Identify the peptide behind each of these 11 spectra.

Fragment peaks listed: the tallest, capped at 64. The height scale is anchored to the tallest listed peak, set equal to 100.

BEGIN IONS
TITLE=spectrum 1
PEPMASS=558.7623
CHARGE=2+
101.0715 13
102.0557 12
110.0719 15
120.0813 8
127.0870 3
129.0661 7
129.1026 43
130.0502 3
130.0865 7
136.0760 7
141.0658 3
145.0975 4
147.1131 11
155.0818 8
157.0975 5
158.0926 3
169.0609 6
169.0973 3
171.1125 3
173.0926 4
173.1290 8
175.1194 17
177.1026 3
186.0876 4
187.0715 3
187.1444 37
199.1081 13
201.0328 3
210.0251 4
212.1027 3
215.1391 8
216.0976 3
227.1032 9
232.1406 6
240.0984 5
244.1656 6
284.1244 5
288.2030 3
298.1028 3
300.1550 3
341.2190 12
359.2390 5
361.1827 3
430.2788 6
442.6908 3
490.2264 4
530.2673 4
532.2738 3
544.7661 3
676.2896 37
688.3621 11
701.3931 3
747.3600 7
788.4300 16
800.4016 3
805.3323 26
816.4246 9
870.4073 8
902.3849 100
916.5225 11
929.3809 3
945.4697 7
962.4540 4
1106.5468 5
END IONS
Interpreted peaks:
| m/z | ion |
|---|---|
| 902.3849 | y8 |
| 676.2896 | y6 |
| 187.1444 | a2 |
| 805.3323 | y7 |
| 175.1194 | y1 |
| 199.1081 | internal-PE-CO |
| 102.0557 | imm E |
| 227.1032 | internal-PE |
| 215.1391 | b2 |
| 232.1406 | y2 |
| 169.0609 | internal-EG-H2O |
| 284.1244 | internal-PEG |
| 490.2264 | y4 |
| 158.0926 | y1-NH3 |
| 442.6908 | y8-H2O++ |
| 187.0715 | internal-EG |
| 361.1827 | y3 |
Candidates, best first:
1. TLPEGEEEGR | 0.99
Mass error: +0.5 ppm
Measured neutral mass: 1115.510 Da

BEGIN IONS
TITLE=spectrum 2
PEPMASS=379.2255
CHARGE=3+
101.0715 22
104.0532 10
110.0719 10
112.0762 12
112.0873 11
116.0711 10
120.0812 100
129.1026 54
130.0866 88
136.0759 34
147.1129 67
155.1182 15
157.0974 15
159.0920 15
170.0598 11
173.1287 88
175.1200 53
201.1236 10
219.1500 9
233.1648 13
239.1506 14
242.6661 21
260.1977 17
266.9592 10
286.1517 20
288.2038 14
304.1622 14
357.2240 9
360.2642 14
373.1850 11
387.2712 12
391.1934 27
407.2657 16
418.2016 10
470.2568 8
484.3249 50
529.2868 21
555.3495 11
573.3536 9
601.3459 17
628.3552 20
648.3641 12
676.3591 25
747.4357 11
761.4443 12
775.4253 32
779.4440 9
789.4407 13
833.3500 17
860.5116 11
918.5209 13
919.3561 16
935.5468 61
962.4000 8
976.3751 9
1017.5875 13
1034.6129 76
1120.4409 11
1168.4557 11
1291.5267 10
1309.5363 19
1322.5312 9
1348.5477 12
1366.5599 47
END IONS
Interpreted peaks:
| m/z | ion |
|---|---|
| 120.0812 | imm F |
| 173.1287 | a2 |
| 130.0866 | y1-NH3 |
| 1034.6129 | y8 |
| 147.1129 | y1 |
| 935.5468 | y7 |
| 129.1026 | y1-H2O |
| 101.0715 | imm Q |
| 529.2868 | internal-RPFQ |
| 260.1977 | y2 |
| 601.3459 | b5 |
| 407.2657 | y3 |
| 918.5209 | y7-NH3 |
| 1017.5875 | y8-NH3 |
| 373.1850 | internal-PFQ |
| 112.0873 | imm R-NH3 |
| 201.1236 | b2 |
| 573.3536 | a5 |
| 357.2240 | b3 |
| 779.4440 | y6 |
Candidates, best first:
1. TVRPFQFIK | 0.99
Mass error: -0.3 ppm
Measured neutral mass: 1134.655 Da

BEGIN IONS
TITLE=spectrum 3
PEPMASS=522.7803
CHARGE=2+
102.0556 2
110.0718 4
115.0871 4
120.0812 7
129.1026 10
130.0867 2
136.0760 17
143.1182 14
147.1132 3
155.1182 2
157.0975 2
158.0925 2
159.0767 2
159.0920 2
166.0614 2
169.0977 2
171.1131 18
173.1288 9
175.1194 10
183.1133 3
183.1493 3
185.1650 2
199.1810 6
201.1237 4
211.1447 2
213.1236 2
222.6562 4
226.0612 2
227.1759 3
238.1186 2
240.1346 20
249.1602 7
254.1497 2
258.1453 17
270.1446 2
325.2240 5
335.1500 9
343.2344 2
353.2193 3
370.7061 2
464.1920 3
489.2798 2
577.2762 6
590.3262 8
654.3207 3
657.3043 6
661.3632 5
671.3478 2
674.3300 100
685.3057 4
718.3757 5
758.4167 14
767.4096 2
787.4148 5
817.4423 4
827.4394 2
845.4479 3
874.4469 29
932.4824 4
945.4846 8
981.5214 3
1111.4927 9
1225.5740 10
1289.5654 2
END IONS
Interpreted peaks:
| m/z | ion |
|---|---|
| 674.3300 | y5 |
| 874.4469 | y7 |
| 240.1346 | b3-H2O |
| 171.1131 | b2 |
| 258.1453 | b3 |
| 143.1182 | a2 |
| 175.1194 | y1 |
| 335.1500 | y2 |
| 173.1288 | internal-SL-CO |
| 945.4846 | y8 |
| 657.3043 | y5-NH3 |
| 577.2762 | y4 |
| 787.4148 | y6 |
| 201.1237 | internal-SL |
| 183.1133 | internal-SL-H2O |
| 464.1920 | y3 |
| 183.1493 | internal-LP-CO |
| 353.2193 | b4-H2O |
| 159.0767 | internal-AS |
| 211.1447 | internal-LP |
| 158.0925 | y1-NH3 |
| 102.0556 | imm E |
Candidates, best first:
1. VASLPLEC[Carbamidomethyl]R | 0.99
Mass error: +2.6 ppm
Measured neutral mass: 1043.546 Da

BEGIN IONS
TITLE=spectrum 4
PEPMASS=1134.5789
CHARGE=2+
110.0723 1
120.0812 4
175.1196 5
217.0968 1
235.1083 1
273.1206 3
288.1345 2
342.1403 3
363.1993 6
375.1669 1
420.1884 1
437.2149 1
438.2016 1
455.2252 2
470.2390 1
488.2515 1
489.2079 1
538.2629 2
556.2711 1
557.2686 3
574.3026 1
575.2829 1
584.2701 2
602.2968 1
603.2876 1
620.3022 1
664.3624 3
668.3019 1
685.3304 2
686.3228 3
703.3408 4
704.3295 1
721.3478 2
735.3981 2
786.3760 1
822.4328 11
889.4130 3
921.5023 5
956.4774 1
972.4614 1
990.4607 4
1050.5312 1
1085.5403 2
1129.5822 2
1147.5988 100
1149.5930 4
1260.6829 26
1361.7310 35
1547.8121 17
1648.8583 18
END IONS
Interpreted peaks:
| m/z | ion |
|---|---|
| 1147.5988 | y11 |
| 1361.7310 | y13 |
| 1260.6829 | y12 |
| 1648.8583 | y15 |
| 1547.8121 | y14 |
| 822.4328 | y8 |
| 363.1993 | y3 |
| 175.1196 | y1 |
| 921.5023 | y9 |
| 703.3408 | b7-H2O |
| 120.0812 | imm F |
| 273.1206 | internal-SAN |
| 664.3624 | y6 |
| 1129.5822 | y11-H2O |
| 288.1345 | b3-H2O |
| 721.3478 | b7 |
| 735.3981 | y7 |
| 704.3295 | b7-NH3 |
| 602.2968 | b6-H2O |
| 620.3022 | b6 |
| 420.1884 | b4 |
| 489.2079 | b5-H2O |
| 574.3026 | y11++ |
| 235.1083 | b2 |
| 488.2515 | internal-SLTW |
| 217.0968 | b2-H2O |
Candidates, best first:
1. FSANSLTWTLPEVSATTVSTR | 0.99
Mass error: -0.1 ppm
Measured neutral mass: 2267.143 Da

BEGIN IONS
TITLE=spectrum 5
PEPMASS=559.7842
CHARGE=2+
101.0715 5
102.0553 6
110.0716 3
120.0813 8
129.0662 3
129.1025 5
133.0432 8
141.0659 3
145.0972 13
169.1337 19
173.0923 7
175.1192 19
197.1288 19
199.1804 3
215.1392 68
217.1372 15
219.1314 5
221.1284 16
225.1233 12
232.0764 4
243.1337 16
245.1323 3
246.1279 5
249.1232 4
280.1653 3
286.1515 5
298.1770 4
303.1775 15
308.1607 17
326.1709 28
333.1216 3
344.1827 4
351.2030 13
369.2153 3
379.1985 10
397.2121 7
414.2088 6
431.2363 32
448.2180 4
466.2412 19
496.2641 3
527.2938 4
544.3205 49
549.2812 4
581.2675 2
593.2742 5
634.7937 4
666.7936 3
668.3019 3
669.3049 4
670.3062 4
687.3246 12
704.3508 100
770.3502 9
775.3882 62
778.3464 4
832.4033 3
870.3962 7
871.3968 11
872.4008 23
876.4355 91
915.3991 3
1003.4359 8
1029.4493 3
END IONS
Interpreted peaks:
| m/z | ion |
|---|---|
| 704.3508 | y5 |
| 876.4355 | y7 |
| 215.1392 | a2 |
| 775.3882 | y6 |
| 544.3205 | y4 |
| 431.2363 | y3 |
| 326.1709 | b3-H2O |
| 175.1192 | y1 |
| 243.1337 | b2 |
| 303.1775 | y2 |
| 145.0972 | internal-TA-CO |
| 687.3246 | y5-NH3 |
| 225.1233 | b2-H2O |
| 133.0432 | imm C(cam) |
| 397.2121 | b4-H2O |
| 173.0923 | internal-TA |
| 102.0553 | a1 |
| 414.2088 | y3-NH3 |
| 286.1515 | y2-NH3 |
| 101.0715 | imm Q |
| 344.1827 | b3 |
| 232.0764 | internal-AC[Carbamidomethyl] |
| 527.2938 | y4-NH3 |
| 333.1216 | internal-TAC[Carbamidomethyl] |
Candidates, best first:
1. ELTAC[Carbamidomethyl]LQQR | 0.99
Mass error: -1.0 ppm
Measured neutral mass: 1117.554 Da

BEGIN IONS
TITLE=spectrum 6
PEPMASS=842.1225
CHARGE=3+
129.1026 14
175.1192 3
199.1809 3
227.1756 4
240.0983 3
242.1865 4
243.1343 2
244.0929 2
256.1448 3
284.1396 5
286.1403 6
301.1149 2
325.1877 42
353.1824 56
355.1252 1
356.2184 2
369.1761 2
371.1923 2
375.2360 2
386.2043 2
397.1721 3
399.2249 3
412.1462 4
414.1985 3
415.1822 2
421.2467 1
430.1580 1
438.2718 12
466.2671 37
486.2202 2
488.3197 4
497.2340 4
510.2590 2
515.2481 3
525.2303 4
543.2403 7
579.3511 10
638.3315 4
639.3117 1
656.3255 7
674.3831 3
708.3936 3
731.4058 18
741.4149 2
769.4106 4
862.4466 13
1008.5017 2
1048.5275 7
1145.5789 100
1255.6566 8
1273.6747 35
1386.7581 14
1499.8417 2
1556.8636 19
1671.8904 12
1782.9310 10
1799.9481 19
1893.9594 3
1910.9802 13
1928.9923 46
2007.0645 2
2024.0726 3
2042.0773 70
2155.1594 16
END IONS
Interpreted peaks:
| m/z | ion |
|---|---|
| 1145.5789 | y10 |
| 2042.0773 | y18 |
| 353.1824 | b4-NH3 |
| 1928.9923 | y17 |
| 466.2671 | b5-NH3 |
| 1273.6747 | y11 |
| 1799.9481 | y16 |
| 1556.8636 | y14 |
| 731.4058 | y7 |
| 2155.1594 | y19 |
| 1386.7581 | y12 |
| 862.4466 | y8 |
| 1910.9802 | y17-H2O |
| 1671.8904 | y15 |
| 579.3511 | b6-NH3 |
| 1782.9310 | y16-NH3 |
| 1255.6566 | y11-H2O |
| 1048.5275 | y9 |
| 286.1403 | internal-DGI |
| 284.1396 | internal-PW |
| 242.1865 | internal-IK |
| 488.3197 | y4 |
| 227.1756 | internal-LL |
| 240.0983 | b3-NH3 |
| 175.1192 | y1 |
| 674.3831 | y6 |
| 199.1809 | internal-LL-CO |
| 414.1985 | internal-QDGI |
| 2024.0726 | y18-H2O |
| 256.1448 | internal-PW-CO |
| 708.3936 | b7-NH3 |
| 399.2249 | internal-DGII |
| 243.1343 | internal-LE |
| 486.2202 | internal-LEQD |
| 375.2360 | y3 |
| 301.1149 | internal-QDG |
| 1008.5017 | b10-NH3 |
| 371.1923 | internal-LEQ |
| 741.4149 | y13-H2O++ |
| 415.1822 | internal-PWM |
| 1499.8417 | y13 |
| 244.0929 | internal-QD |
| 356.2184 | internal-LLE |
| 430.1580 | internal-EQDG |
Candidates, best first:
1. QGALLLEQDGIIKPWMGGEISLR | 0.99
Mass error: -2.5 ppm
Measured neutral mass: 2523.346 Da

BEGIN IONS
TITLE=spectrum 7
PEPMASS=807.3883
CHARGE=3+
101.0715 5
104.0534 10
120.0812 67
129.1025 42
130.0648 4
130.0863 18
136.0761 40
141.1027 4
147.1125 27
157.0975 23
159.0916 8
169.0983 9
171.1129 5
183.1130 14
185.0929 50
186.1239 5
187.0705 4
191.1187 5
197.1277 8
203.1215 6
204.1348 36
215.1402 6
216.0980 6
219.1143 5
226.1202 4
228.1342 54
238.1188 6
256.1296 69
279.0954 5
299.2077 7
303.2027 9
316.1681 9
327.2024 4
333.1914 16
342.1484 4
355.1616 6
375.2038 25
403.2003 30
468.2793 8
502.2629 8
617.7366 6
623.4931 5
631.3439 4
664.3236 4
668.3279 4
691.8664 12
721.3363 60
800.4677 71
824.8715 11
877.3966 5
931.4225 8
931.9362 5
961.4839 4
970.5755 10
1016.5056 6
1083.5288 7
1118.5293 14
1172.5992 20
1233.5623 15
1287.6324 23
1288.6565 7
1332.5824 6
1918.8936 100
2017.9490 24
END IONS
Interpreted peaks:
| m/z | ion |
|---|---|
| 1918.8936 | y19 |
| 256.1296 | b3 |
| 120.0812 | imm F |
| 228.1342 | a3 |
| 185.0929 | b2 |
| 129.1025 | y1-H2O |
| 204.1348 | y2 |
| 403.2003 | b4 |
| 147.1125 | y1 |
| 375.2038 | a4 |
| 2017.9490 | y20 |
| 157.0975 | a2 |
| 130.0863 | y1-NH3 |
| 1233.5623 | y12 |
| 1118.5293 | y11 |
| 316.1681 | y7++ |
| 169.0983 | internal-PA |
| 303.2027 | y3 |
| 197.1277 | internal-TI-H2O |
| 931.4225 | y18++ |
| 502.2629 | b5 |
| 238.1188 | b3-H2O |
| 215.1402 | internal-TI |
| 219.1143 | internal-AF |
| 186.1239 | y2-H2O |
| 191.1187 | internal-AF-CO |
| 171.1129 | internal-AV |
| 187.0705 | internal-DA |
| 631.3439 | y7 |
| 141.1027 | internal-PA-CO |
Candidates, best first:
1. SPAFVGTIEDAVDDEKDGEAAVGK | 0.90
Mass error: +1.6 ppm
Measured neutral mass: 2419.143 Da

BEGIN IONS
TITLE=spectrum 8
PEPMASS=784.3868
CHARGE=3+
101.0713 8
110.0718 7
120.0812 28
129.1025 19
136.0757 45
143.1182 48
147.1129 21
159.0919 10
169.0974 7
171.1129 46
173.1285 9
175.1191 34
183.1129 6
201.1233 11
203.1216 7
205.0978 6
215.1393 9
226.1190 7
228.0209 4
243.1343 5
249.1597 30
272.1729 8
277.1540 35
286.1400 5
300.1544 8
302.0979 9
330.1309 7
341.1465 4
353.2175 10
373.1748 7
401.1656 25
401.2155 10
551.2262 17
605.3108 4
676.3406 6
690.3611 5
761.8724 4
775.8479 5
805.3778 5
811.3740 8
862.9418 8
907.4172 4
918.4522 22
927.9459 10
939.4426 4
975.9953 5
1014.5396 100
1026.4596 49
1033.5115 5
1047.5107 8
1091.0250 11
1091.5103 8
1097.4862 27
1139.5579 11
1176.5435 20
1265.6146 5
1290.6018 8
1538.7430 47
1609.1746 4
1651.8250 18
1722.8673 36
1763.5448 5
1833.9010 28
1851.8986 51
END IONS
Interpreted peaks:
| m/z | ion |
|---|---|
| 1014.5396 | y9 |
| 1851.8986 | y16 |
| 143.1182 | a2 |
| 1538.7430 | y13 |
| 171.1129 | b2 |
| 1722.8673 | y15 |
| 175.1191 | y1 |
| 1833.9010 | y16-H2O |
| 120.0812 | imm F |
| 401.1656 | b4 |
| 1651.8250 | y14 |
| 1091.0250 | y19++ |
| 401.2155 | y3 |
| 302.0979 | internal-ADD |
| 101.0713 | imm Q |
| 300.1544 | internal-VEA |
| 330.1309 | internal-DDV |
| 373.1748 | a4 |
| 226.1190 | internal-PQ |
| 110.0718 | imm H |
| 676.3406 | y6 |
| 205.0978 | internal-GF |
| 975.9953 | y17++ |
| 1033.5115 | y18++ |
| 286.1400 | b3 |
| 605.3108 | y5 |
Candidates, best first:
1. VADDVEALC[Carbamidomethyl]INHPQLAGFPER | 0.99
Mass error: +0.4 ppm
Measured neutral mass: 2350.139 Da

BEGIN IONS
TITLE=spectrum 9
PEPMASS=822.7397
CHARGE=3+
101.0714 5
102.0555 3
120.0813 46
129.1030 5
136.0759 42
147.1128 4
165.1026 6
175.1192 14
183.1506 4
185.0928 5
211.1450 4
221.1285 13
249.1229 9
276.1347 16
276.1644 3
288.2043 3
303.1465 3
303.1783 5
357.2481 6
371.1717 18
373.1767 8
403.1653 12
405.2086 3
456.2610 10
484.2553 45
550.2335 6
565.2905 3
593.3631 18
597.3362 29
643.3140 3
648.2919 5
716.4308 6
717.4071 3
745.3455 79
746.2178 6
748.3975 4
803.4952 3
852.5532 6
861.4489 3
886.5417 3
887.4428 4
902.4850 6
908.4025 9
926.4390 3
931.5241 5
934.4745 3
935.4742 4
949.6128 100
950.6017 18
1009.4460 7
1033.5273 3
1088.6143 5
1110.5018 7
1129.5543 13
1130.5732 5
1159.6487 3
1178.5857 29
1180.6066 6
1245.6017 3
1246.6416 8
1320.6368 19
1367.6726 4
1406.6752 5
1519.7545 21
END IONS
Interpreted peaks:
| m/z | ion |
|---|---|
| 745.3455 | y6 |
| 120.0813 | imm F |
| 484.2553 | b4 |
| 136.0759 | imm Y |
| 597.3362 | b5 |
| 1320.6368 | y11 |
| 371.1717 | b3 |
| 175.1192 | y1 |
| 403.1653 | internal-PSAM[Oxidation] |
| 456.2610 | a4 |
| 908.4025 | y7 |
| 373.1767 | y6++ |
| 1110.5018 | y9 |
| 1009.4460 | y8 |
| 550.2335 | internal-PSAM[Oxidation]F |
| 101.0714 | imm Q |
| 185.0928 | b2 |
| 303.1783 | y2 |
| 648.2919 | y5 |
| 211.1450 | internal-IP |
| 183.1506 | internal-IP-CO |
| 926.4390 | y16-H2O++ |
| 102.0555 | imm E |
Candidates, best first:
1. PSWLIPSAM[Oxidation]FPLTTYPSEEQR | 0.90
Mass error: +1.4 ppm
Measured neutral mass: 2465.197 Da

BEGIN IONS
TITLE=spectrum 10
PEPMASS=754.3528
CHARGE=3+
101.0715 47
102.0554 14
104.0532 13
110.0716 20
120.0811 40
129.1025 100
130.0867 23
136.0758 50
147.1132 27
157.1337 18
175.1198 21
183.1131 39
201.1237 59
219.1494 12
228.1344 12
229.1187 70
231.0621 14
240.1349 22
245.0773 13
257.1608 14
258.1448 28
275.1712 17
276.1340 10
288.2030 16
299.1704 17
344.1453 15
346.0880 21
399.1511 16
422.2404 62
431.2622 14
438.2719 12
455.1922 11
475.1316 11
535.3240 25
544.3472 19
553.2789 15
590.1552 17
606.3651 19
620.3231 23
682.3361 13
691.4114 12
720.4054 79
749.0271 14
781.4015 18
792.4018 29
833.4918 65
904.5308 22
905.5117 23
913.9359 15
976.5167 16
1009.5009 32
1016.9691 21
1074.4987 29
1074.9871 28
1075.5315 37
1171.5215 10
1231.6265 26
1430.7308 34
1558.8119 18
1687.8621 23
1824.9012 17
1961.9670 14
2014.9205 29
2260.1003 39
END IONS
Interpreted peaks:
| m/z | ion |
|---|---|
| 129.1025 | y1-H2O |
| 720.4054 | y6 |
| 229.1187 | b2 |
| 833.4918 | y7 |
| 422.2404 | y3 |
| 201.1237 | a2 |
| 101.0715 | imm Q |
| 120.0811 | imm F |
| 1430.7308 | y13 |
| 2014.9205 | y18-H2O |
| 1074.4987 | y19++ |
| 258.1448 | y2-NH3 |
| 147.1132 | y1 |
| 535.3240 | y4 |
| 1687.8621 | y15 |
| 130.0867 | y1-NH3 |
| 904.5308 | y8 |
| 346.0880 | internal-DDD |
| 1016.9691 | y18++ |
| 606.3651 | y5 |
| 1558.8119 | y14 |
| 299.1704 | internal-ALN |
| 275.1712 | y2 |
| 399.1511 | internal-PEGD |
| 344.1453 | b3 |
| 257.1608 | y2-H2O |
| 231.0621 | internal-DD |
| 102.0554 | imm E |
| 245.0773 | internal-DE |
| 228.1344 | internal-LN |
| 475.1316 | internal-DDDE |
| 276.1340 | internal-FQ |
Candidates, best first:
1. LDDDDEKPEGDQALNALFQK | 0.90
Mass error: -5.7 ppm
Measured neutral mass: 2260.037 Da

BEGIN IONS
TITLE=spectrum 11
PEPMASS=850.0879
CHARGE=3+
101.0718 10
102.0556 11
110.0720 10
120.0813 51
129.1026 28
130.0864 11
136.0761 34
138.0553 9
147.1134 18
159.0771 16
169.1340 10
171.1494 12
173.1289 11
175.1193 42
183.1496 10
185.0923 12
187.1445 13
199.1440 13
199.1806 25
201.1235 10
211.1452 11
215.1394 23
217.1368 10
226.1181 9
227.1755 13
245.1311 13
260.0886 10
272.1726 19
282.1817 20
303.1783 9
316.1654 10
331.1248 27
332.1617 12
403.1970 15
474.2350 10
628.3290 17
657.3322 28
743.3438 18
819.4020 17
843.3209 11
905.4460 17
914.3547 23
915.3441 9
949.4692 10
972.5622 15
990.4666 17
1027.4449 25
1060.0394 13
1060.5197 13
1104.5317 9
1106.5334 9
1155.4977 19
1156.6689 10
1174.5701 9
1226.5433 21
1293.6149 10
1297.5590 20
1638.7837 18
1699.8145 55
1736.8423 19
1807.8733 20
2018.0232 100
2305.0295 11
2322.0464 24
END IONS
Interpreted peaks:
| m/z | ion |
|---|---|
| 2018.0232 | y19 |
| 120.0813 | imm F |
| 175.1193 | y1 |
| 331.1248 | b4 |
| 1807.8733 | y17 |
| 282.1817 | internal-PLA |
| 1736.8423 | y16 |
| 819.4020 | y15++ |
| 159.0771 | b2 |
| 1060.0394 | y20++ |
| 102.0556 | imm E |
| 260.0886 | internal-SGD |
| 101.0718 | imm Q |
Candidates, best first:
1. ASGDVTPLAVSGAEGSDQKFDLLDR | 0.90
Mass error: -1.3 ppm
Measured neutral mass: 2547.242 Da

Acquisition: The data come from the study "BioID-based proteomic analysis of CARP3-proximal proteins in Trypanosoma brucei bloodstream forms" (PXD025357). Sample organism: Trypanosoma brucei. Proteolysis was carried out with trypsin. MS instrument: Q Exactive. The software merged each recognised isotope cluster into one peak at charge 1.